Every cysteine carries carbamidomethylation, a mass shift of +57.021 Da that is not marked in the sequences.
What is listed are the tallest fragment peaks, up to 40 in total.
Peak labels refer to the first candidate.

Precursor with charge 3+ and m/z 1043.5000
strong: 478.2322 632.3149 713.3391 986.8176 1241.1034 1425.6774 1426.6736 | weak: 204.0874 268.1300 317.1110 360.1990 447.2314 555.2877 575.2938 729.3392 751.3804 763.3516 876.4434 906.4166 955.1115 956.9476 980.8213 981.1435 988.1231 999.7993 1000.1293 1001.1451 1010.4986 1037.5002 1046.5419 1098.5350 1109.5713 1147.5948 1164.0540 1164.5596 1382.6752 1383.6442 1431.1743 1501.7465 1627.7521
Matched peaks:
ion	m/z
internal PPPGE	478.2322
y8	632.3149
y26(2+)	1241.1034
y30(2+)	1431.1743
b3	268.1300
y9	763.3516
y16(2+)	751.3804
y29(2+)	1382.6752
y10	876.4434
y12	1046.5419
y16	1501.7465
y7	575.2938
y13	1147.5948
y24(2+) iso1	1164.5596
b17	1627.7521
y4	360.1990
y5	447.2314
p-H2O(3+)	1037.5002
y24(2+)	1164.0540
Shortlist: {"[+42.0106]-GAPPPGEPGLSHSGSEQPEQTGLLMGGASGGAR": "fairly high, 90%"}
Calculated mass: 3127.4629 Da
Precursor error: +4.9 ppm
Bond coverage: 13 of 32
Protein match: Basal cell adhesion molecule (BCAM, P50895)
Organism: Homo sapiens
Neutral mass: 3127.478 Da
Residues the ladder does not order: G1-P3, P5-E7, P8-G9, L10-Q17, P18-Q20, G22-L23, G27-A28, G30-R33

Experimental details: The sample is from Homo sapiens. Digestion protease: trypsin. Peptides were fragmented with HCD.